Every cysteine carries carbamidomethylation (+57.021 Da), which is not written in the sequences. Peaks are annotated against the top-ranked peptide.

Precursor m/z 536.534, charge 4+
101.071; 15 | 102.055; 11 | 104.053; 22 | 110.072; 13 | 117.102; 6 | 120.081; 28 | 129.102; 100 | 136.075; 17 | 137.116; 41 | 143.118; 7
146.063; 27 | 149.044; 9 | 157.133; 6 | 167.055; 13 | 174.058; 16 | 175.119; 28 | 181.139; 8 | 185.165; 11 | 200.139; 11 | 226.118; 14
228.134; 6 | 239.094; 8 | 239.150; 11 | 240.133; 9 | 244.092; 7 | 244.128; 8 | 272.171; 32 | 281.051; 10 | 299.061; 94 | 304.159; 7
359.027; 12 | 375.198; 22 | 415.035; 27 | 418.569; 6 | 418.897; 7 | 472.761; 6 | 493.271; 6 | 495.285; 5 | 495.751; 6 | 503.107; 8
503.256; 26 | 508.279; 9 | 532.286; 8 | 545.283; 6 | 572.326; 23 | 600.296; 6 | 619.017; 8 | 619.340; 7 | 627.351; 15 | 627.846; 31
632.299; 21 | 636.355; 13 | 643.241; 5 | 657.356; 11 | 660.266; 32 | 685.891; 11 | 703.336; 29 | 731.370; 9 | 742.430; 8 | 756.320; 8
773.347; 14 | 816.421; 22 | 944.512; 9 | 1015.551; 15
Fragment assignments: 101.071 [immonium Q], 102.055 [immonium E], 104.053 [immonium M], 146.063 [a1], 174.058 [b1], 175.119 [y1], 200.139 [internal-KA], 228.134 [internal-VQ], 244.092 [internal-NE], 244.128 [internal-DK], 304.159 [y2], 375.198 [y3], 472.761 [y8++], 493.271 [y17++++], 495.285 [y13+++], 503.256 [y4], 508.279 [y9++], 572.326 [y10++], 619.017 [y16+++], 627.351 [y11-H2O++], 627.846 [y11-NH3++], 632.299 [y5], 636.355 [y11++], 643.241 [b5-NH3], 657.356 [y17+++], 660.266 [b5], 685.891 [y12++], 703.336 [y6], 742.430 [y13++], 756.320 [b6-NH3], 773.347 [b6], 816.421 [y7], 944.512 [y8], 1015.551 [y9]
Best hit: (ac)-MDKNELVQKAKLAEQAER
Assignment confidence: firm, 99%
Matched intensity: 49%
Backbone bonds with an ion: 15 of 17
Protein: 14-3-3 protein zeta/delta (YWHAZ, P63104)
Location: 1-18
Protein's organism: Homo sapiens
Observed mass: 2142.107 Da
Order taken from the database: K3-E5

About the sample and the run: Origin (species): Homo sapiens. Sample conditions: material: cell lysate; method: SILAC, Q Exactive; silac pair: MCF-10A vs MCF-7. The peptides result from digestion with trypsin. The peptide ions were fragmented by HCD.